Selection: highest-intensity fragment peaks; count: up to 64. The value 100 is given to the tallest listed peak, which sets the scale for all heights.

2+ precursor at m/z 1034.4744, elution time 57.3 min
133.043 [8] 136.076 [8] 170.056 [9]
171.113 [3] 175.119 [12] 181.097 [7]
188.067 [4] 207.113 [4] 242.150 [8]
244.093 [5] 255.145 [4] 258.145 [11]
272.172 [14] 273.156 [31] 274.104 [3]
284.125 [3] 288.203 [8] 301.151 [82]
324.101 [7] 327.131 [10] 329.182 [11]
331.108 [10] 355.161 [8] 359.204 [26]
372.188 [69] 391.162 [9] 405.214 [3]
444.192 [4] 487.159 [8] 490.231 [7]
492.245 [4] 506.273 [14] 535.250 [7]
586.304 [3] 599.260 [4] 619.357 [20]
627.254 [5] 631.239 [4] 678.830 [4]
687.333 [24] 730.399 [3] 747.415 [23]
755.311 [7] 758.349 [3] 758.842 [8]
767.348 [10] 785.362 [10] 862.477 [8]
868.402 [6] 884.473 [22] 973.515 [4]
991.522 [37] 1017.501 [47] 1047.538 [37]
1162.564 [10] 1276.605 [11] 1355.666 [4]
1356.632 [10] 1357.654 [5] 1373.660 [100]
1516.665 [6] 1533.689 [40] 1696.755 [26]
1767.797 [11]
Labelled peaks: 175.119 = y1, 272.172 = y2, 359.204 = y3, 506.273 = y4, 619.357 = y5, 747.415 = y6, 884.473 = y7, 1047.538 = y8, 1162.564 = y9, 1276.605 = y10, 1373.660 = y11, 687.333 = y11^2, 1533.689 = y12, 767.348 = y12^2, 1696.755 = y13, 1767.797 = y14, 188.067 = b2, 301.151 = b3, 372.188 = b4, 535.250 = b5, 255.145 = y2-NH3, 1356.632 = y11-NH3, 1516.665 = y12-NH3, 758.349 = y12-H2O^2, 758.842 = y12-NH3^2, 170.056 = b2-H2O, 273.156 = a3, 171.113 = internal GL, 242.150 = internal QL, 324.101 = internal YC(cam), 327.131 = internal PND, 405.214 = internal GLAY, 487.159 = internal C(cam)PND, 627.254 = internal PNDYH, 755.311 = internal PNDYHQ, 133.043 = imm. C(cam), 136.076 = imm. Y
Matches: {"(carb)-SGLAYC(cam)PNDYHQLFSPR": "secure, 99%"}
Modified residues: carbamylation on the N-terminus and carbamidomethylation on C6
Chemical formula: C91H130N26O28S
Monoisotopic mass: 2066.9269 Da
Intensity explained: 75%
Taxon: Homo sapiens
Neutral mass: 2066.934 Da
Order not shown by the fragments: S1-G2

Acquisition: Organism: Homo sapiens. Sample details: clinical group: histologically normal; time: adult; material: monocytes; extract: basic reversed-phase peptide fractionation; method: basic reversed-phase fractionation, LTQ Orbitrap Elite; fraction: 22. The protein sample was treated with trypsin for digestion. Spectra were acquired by HCD fragmentation.